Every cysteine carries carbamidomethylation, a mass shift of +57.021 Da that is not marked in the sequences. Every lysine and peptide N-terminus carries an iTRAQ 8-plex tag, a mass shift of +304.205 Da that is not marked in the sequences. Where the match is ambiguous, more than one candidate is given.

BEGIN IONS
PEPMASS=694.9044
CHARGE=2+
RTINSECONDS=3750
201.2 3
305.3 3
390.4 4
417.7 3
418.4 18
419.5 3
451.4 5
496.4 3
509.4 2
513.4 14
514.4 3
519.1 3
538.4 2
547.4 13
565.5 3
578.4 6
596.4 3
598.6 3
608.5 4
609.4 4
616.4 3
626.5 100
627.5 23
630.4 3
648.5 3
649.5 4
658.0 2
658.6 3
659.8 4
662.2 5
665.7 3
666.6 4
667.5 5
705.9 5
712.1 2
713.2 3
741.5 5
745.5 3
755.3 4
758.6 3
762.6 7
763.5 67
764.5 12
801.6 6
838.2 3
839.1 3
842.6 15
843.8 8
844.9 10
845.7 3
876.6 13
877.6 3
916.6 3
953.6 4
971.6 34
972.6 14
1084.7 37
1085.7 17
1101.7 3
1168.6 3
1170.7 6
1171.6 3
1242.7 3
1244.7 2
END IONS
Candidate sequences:
* IETDLPQIR (very strong, 99%)
Modifications: only the fixed ones; Theoretical neutral mass: 1387.7978 Da; Precursor error: -2.5 ppm; Bond coverage: 6 of 8; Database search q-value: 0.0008; Source protein: Sister chromatid cohesion protein PDS5 homolog A (Pds5a, A4L9P7); Precursor neutral mass: 1387.794 Da
Peak identities:
626.5  y5
763.5  b4
1084.7  b7-NH3
971.6  y8
627.5  y5 isotope
418.4  b1
1085.7  b7-NH3 isotope
842.6  y7
513.4  y4
972.6  y8 isotope
876.6  b5
547.4  b2
764.5  b4 isotope
843.8  y7 isotope
741.5  y6
609.4  y5-NH3
953.6  y8-H2O
390.4  a1
608.5  y5-H2O
1101.7  b7
745.5  b4-H2O
648.5  b3
419.5  b1 isotope
496.4  y4-NH3
514.4  y4 isotope
877.6  b5 isotope
630.4  b3-H2O

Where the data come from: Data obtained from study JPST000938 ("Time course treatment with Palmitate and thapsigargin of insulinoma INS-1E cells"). The sample was taken from Rattus rattus. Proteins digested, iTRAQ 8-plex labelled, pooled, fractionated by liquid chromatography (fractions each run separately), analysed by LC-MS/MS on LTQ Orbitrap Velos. Sample details: material: INS-1E insulinoma cells; strain: INS-1E. Digest: trypsin. Acquired on LTQ Orbitrap Velos with CID. MS2 resolution: low (0.5 m/z tolerance).